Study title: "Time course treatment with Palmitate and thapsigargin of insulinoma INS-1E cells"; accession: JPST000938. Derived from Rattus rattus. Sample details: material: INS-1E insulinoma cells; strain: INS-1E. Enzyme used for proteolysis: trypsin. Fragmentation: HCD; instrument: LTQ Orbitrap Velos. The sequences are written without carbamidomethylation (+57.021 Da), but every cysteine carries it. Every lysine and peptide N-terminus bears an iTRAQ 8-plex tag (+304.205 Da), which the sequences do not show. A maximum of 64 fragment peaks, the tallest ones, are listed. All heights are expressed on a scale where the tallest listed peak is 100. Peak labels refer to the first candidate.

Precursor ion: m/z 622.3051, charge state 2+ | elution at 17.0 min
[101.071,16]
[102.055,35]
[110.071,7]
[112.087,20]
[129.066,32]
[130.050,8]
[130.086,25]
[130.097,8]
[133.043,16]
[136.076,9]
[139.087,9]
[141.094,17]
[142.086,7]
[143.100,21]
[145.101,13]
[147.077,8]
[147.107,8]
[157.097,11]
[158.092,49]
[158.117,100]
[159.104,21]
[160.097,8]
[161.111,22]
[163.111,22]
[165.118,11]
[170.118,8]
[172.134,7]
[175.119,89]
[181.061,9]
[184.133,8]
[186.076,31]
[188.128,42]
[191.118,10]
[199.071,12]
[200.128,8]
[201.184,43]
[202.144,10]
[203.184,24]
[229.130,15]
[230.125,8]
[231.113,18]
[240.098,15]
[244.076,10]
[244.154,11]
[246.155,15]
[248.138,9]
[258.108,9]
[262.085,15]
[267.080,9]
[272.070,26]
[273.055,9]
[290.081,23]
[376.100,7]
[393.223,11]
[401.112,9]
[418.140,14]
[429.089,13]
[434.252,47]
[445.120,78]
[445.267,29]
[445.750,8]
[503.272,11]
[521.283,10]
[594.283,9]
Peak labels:
* 175.119 = y1
* 246.155 = y2
* 393.223 = y3
* 521.283 = y4
* 434.252 = b1
* 594.283 = b2
* 158.092 = y1-NH3
* 229.130 = y2-NH3
* 503.272 = y4-H2O
* 101.071 = immonium Q
* 102.055 = immonium E
* 112.087 = immonium R-NH3
* 133.043 = immonium C(cam)
Rank 1: ECEQFAR
Probability correct: 99%
Modifications: only the fixed ones | Calculated mass: 1242.5970 Da | Error: -1.1 ppm | Bond coverage: 6 of 6 | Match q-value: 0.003 | Protein match: Exocyst complex component (Exoc6b, A0ABK0M2U2) | Order not shown by the fragments: none